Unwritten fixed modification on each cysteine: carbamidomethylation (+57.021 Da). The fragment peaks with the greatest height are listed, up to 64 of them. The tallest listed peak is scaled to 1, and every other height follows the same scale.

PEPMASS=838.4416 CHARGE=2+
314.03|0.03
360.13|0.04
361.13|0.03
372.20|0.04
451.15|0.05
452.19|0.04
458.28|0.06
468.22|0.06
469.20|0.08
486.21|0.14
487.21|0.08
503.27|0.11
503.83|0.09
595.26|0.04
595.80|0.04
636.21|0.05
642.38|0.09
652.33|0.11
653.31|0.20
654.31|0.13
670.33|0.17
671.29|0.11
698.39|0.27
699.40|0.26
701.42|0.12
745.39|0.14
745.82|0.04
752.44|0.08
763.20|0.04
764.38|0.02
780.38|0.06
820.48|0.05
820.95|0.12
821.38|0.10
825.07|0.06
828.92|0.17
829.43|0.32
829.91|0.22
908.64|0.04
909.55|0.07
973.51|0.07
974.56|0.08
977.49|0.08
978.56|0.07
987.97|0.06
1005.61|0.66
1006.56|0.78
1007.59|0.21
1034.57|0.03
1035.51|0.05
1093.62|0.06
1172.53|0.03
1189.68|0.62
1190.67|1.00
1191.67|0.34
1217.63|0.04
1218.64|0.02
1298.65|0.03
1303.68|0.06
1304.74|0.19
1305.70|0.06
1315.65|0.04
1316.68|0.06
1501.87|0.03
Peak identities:
- y6, 642.38
- y7, 699.40
- y9, 909.55
- y10, 1006.56
- y10²⁺, 503.83
- y11, 1093.62
- y12, 1190.67
- y12²⁺, 595.80
- y13, 1304.74
- y15²⁺, 752.44
- b4, 372.20
- b5, 486.21
- b7, 670.33
- b10, 977.49
- b11, 1034.57
- b14, 1315.65
- b16, 1501.87
- b5-H2O, 468.22
- b5-NH3, 469.20
- b7-H2O, 652.33
- b7-NH3, 653.31
- b14-NH3, 1298.65
- a5, 458.28
- precursor-H2O²⁺, 829.43
- y10 iso1, 1007.59
- y12 iso1, 1191.67
- y13 iso1, 1305.70
Call: ATQANPSPPIGPALGQ(+0.98)R
Certainty: moderate, 80%

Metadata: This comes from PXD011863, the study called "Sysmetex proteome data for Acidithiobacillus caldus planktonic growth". The origin of the sample is Acidithiobacillus caldus. Recorded for this sample: material: planktonic cells. The proteins had been digested by trypsin. What were the spectra measured on? LTQ Orbitrap Elite. Fragment m/z values are accurate only to about 0.5.